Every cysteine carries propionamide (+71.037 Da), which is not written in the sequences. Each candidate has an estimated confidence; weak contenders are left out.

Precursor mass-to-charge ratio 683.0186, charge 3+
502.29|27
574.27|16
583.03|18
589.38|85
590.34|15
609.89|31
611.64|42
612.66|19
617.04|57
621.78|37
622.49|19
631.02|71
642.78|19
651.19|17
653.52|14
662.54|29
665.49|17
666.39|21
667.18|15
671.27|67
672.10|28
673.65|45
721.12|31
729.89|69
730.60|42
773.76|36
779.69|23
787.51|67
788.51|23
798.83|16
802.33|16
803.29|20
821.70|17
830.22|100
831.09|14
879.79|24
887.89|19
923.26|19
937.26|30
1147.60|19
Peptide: DSSVTVSAERDIVVSNNVR
P(correct): 99%
Formula: C83H143N27O33; Backbone bonds with an ion: 10 of 18; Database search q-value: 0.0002; Neutral mass: 2046.034 Da
Assigned peaks:
* 502.29 = y4
* 787.51 = y7
* 651.19 = y11++
* 779.69 = y14++
* 830.22 = y15++
* 879.79 = y16++
* 923.26 = y17++
* 1147.60 = b11
* 574.27 = b11++
* 631.02 = b12++
* 773.76 = b15++
* 887.89 = b17++
* 937.26 = b18++
* 589.38 = y5 or b6
* 721.12 = b14-H2O++ or y13-H2O++
* 729.89 = b14++ or y13++
* 788.51 = y7 M+1

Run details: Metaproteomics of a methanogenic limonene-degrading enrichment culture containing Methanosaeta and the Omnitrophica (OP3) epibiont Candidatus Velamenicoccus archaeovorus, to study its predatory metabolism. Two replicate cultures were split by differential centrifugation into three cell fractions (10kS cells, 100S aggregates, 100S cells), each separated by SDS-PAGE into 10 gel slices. Experimental condition: run type: fraction series; organism: Methanosaeta and Candidatus Velamenicoccus archaeovorus (enrichment culture); material: cells; medium: methanogenic medium with limonene as carbon source; extract: 10 000 S pellet (10kS cells); fraction: gel slice 04. Proteins were proteolysed with trypsin. The fragmentation method was CID, and the measurements were made on LTQ Orbitrap Velos. Fragments were measured at unit resolution, so match them within 0.5 m/z.